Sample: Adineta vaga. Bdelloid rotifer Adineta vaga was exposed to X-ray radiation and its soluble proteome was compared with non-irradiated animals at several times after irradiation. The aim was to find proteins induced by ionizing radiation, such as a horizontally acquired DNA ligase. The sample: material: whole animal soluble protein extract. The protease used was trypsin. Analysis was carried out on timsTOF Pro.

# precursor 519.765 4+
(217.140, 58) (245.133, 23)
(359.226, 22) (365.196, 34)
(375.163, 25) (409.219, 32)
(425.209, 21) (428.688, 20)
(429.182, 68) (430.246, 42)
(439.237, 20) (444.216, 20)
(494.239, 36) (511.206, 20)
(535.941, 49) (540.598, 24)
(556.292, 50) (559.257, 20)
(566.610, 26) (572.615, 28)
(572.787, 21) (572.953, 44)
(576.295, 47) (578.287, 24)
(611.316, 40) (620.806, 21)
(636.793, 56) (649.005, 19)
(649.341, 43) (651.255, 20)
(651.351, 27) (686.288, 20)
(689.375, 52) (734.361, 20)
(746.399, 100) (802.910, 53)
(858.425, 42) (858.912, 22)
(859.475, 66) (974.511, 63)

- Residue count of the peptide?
  17 amino acid residues.

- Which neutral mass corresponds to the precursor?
  In daltons, 2075.031, from (m/z − 1.00728) × 4.

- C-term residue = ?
  R, arginine.

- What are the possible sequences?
  MIVQHNIEHDLGLHTYR
P(correct): 99%

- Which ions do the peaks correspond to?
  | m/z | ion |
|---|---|
| 746.399 | y6 |
| 859.475 | y7 |
| 974.511 | y8 |
| 217.140 | a2 |
| 802.910 | y13^2 |
| 689.375 | y5 |
| 556.292 | y9^2 |
| 576.295 | y4 |
| 649.341 | y16^3 M+1 |
| 858.425 | y14-NH3^2 |
| 430.246 | y7^2 |
| 611.316 | y15^3 |
| 494.239 | HNIE internal |
| 365.196 | VQH internal |
| 409.219 | GLHT internal |
| 578.287 | y14^3 |
| 245.133 | b2 |
| 620.806 | y10^2 |
| 444.216 | b11^3 |
| 559.257 | y4-NH3 |
| 439.237 | y3 |
| 734.361 | y12^2 |
| 649.005 | y16^3 |

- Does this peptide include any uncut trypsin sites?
  Count: 0.

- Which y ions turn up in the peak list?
  y3, y4, y5, y6, y7, y8, y9, y10, y12, y13, y14, y15 and y16.

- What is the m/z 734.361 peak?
  Identity of m/z 734.361: y12^2 - the last 12 residues (NIEHDLGLHTYR), charge 2+.

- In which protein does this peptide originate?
  Uncharacterized protein (EDS130_LOCUS7282, A0A813WA04, Adineta ricciae), residues 72 to 88; the same sequence is also encoded elsewhere (other genes: 2).